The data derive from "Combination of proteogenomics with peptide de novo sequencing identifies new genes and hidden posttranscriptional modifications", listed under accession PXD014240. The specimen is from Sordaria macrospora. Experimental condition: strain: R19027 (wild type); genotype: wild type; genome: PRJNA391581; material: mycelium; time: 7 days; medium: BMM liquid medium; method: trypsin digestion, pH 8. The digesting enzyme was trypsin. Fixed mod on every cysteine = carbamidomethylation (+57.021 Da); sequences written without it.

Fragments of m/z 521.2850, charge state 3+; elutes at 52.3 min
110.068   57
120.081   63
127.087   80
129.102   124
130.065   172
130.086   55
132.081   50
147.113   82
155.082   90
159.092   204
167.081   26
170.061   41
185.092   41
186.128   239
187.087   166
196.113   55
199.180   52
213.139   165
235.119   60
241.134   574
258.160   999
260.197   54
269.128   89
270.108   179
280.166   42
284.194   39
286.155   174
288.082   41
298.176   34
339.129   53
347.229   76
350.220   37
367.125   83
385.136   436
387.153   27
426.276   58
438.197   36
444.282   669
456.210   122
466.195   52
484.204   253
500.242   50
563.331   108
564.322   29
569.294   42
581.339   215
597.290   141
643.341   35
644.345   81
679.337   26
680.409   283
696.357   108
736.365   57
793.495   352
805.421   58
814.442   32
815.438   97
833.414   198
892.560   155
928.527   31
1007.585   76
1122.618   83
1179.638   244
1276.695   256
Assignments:
- internal PG-28, 127.087
- y1-18, 129.102
- y1-17, 130.086
- y1, 147.113
- internal PG, 155.082
- W immonium, 159.092
- internal PS-18, 167.081
- internal PS, 185.092
- internal HP, 235.119
- a2, 258.160
- y2, 260.197
- internal PGD, 270.108
- internal PSI-18, 280.166
- b2, 286.155
- internal GDD, 288.082
- internal PSI, 298.176
- y3, 347.229
- internal IVH, 350.220
- internal PGDD, 385.136
- internal GDDV, 387.153
- y4-18, 426.276
- y4, 444.282
- internal PGDDV, 484.204
- y5-18, 563.331
- y5, 581.339
- internal PGDDVI, 597.290
- y6, 680.409
- y7, 793.495
- y8, 892.560
- y9, 1007.585
- y10, 1122.618
- y11, 1179.638
- y12, 1276.695
Best candidate: WVPGDDVIVHPSIK 99%
Molecular formula: C73H112N18O20 | Intensity explained: 66% | Bonds covered: 12 of 13 | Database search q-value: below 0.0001 | Source protein: Thioredoxin domain-containing protein (SMACR_07435, A0A8S8ZLW2) | Measured neutral mass: 1560.833 Da | Cleavage: one end was not made by the enzyme | Order not shown by the fragments: W1-V2